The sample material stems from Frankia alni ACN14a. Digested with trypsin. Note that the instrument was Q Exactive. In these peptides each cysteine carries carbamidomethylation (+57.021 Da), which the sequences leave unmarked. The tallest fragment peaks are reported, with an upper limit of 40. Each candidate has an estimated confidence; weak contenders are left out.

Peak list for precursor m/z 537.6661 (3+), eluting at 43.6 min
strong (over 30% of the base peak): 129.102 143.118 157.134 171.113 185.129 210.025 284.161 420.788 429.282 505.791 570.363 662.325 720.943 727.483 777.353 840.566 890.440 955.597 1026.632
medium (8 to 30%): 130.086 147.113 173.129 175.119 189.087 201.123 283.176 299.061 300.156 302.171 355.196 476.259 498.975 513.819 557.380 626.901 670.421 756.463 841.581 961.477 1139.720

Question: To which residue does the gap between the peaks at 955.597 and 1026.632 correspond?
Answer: The distance between the peaks is 71.035, which fits the residue mass of alanine (A), 71.037.

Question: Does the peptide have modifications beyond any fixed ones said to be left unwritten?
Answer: The answer is no.

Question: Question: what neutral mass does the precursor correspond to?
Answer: Multiplying (m/z − 1.00728) by 3 gives a neutral mass of 1609.976 Da.

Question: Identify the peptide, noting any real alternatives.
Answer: VATSLLADLGIKPGKK - 0.99

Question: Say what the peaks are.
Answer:
m/z 129.102: y1-H2O
m/z 130.086: y1-NH3
m/z 143.118: a2
m/z 147.113: y1
m/z 171.113: b2
m/z 173.129: int SL-CO
m/z 189.087: int TS
m/z 201.123: int SL
m/z 283.176: int KPG
m/z 284.161: int TSL-H2O
m/z 300.156: int LAD
m/z 302.171: int TSL
m/z 420.788: y8++
m/z 429.282: y4
m/z 513.819: y10++
m/z 557.380: y5
m/z 570.363: y11++
m/z 626.901: y12++
m/z 670.421: y13++
m/z 720.943: y14++
m/z 727.483: y7
m/z 756.463: y15++
m/z 840.566: y8
m/z 955.597: y9
m/z 1026.632: y10
m/z 1139.720: y11
Probable co-eluting peptide: LALDGEFGPR, 2+, precursor 537.78. Ions: y1 175.119, b2 185.129, y4 476.259, y6 662.325, y7 777.353, y8 890.440, y9 961.477